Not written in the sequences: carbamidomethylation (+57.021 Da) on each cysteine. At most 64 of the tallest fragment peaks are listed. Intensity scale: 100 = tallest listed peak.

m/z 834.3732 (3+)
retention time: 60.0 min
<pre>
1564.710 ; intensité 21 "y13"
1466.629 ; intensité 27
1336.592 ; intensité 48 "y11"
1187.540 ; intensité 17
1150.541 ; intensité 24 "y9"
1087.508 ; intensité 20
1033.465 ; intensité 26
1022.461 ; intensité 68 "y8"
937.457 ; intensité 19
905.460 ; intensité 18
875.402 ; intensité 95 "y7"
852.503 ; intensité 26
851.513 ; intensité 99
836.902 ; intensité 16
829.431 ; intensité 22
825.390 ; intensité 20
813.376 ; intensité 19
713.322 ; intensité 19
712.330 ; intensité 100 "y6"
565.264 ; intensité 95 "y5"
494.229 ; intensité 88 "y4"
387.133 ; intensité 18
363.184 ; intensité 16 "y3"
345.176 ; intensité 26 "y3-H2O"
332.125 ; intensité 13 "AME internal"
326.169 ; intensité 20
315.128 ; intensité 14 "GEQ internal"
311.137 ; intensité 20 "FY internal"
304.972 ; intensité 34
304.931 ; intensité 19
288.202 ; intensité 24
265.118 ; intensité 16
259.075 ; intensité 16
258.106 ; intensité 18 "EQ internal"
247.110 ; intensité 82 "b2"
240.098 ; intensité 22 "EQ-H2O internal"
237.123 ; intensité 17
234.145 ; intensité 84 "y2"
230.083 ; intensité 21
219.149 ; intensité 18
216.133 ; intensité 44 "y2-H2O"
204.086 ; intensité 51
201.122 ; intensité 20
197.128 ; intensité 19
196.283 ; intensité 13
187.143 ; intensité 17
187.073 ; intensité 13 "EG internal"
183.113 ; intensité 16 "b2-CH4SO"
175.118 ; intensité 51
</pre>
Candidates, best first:
1) VM(ox)EQM(ox)ASKVEGEQFYFAMESK [high]
Elemental formula: C108H165N25O37S3; Theoretical neutral mass: 2500.0960 Da; Backbone bonds with an ion: 11 of 20; From protein: Uncharacterized protein (DPMN_154696, A0A9D4JAM8); Position in protein: 29-49

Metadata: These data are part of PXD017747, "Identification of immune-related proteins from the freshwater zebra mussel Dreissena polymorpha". The biological material was derived from Dreissena polymorpha. Proteins were cut into peptides with trypsin. Spectrometer: Q Exactive HF.